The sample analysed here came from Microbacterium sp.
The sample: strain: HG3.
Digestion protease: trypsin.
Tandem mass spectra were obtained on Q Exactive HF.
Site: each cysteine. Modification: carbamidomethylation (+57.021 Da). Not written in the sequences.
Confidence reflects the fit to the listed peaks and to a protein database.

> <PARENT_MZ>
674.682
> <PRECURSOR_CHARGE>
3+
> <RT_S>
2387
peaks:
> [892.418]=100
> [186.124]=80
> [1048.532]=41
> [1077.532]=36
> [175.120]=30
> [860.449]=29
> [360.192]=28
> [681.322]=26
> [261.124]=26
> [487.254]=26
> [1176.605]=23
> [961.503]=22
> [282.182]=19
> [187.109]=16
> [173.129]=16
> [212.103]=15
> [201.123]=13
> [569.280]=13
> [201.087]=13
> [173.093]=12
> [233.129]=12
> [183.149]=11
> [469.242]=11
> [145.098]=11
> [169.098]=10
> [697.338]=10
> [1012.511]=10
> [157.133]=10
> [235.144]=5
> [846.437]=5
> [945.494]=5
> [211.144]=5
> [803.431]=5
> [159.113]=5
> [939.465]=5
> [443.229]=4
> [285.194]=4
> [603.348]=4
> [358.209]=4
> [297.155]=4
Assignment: ATGKEPYVVGKPNPMMFR
Conf.: 90%
Modifications: none | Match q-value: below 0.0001
Fragment assignments: 145.098 a(2) | 173.093 b(2) | 175.120 y(1) | 186.124 internal GK | 212.103 b(3)-18 | 233.129 internal PY-28 | 261.124 internal PY | 285.194 internal VGK | 358.209 b(4) | 360.192 internal PYV | 469.242 b(5)-18 | 487.254 b(5) | 681.322 y(5) | 846.437 b(8) | 892.418 y(7) | 1077.532 y(9) | 1176.605 y(10)